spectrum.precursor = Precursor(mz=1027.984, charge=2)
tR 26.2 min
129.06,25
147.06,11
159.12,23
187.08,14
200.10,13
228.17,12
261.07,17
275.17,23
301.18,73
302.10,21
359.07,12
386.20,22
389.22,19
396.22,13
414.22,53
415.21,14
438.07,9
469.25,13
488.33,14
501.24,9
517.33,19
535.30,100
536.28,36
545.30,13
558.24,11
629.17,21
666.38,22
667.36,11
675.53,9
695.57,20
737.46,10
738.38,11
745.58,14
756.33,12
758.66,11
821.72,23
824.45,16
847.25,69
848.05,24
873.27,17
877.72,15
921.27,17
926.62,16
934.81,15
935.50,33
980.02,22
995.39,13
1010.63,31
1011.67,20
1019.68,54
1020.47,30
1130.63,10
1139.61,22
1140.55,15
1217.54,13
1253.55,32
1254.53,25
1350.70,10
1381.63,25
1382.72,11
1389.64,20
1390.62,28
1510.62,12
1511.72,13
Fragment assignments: y1-H2O (129.06); y1 (147.06); a2 (159.12); b2 (187.08); y2 (275.17); b3 (301.18); a4 (386.20); b4-H2O (396.22); b4 (414.22); b4 iso1 (415.21); y4-H2O or a5 (517.33); y4 (535.30); y4 iso1 (536.28); b5 (545.30); y5 (666.38); y5 iso1 (667.36); y6 (737.46); y7 (824.45); y10 (1139.61); y10 iso1 (1140.55); y11 (1253.55); y11 iso1 (1254.53); y12 (1381.63); y12 iso1 (1382.72); b13 (1389.64); y13 (1510.62); y13 iso1 (1511.72)
Best match: SVNLMEQNSNNSAMPYKK - 99%
Mods: none
Molecular formula: C85H139N25O30S2
Calculated monoisotopic mass: 2053.9561 Da
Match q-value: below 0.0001
Residues the ladder does not order: S1-V2, S9-N11, P15-Y16

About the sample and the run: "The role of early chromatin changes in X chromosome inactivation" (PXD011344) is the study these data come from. Origin (species): Mus musculus. The study examines the order of chromatin and transcription changes during X chromosome loss of activity, induced by doxycycline-driven Xist expression in female mouse embryonic stem cells. To find HDAC3 interaction partners, anti-FLAG immunoprecipitations from endogenously 3xFLAG-tagged HDAC3 cells were compared with untagged parental cells by label-free mass spectrometry, in five replicates each. The sample: strain: TX1072 female embryonic stem cell line or derived clone; material: embryonic stem cell nuclear extract; extract: anti-FLAG immunoprecipitation, on-bead digest. Proteolysis was carried out with trypsin. The instrument in this experiment was Orbitrap Fusion; ions were fragmented by HCD. MS2 resolution: low (0.5 m/z tolerance).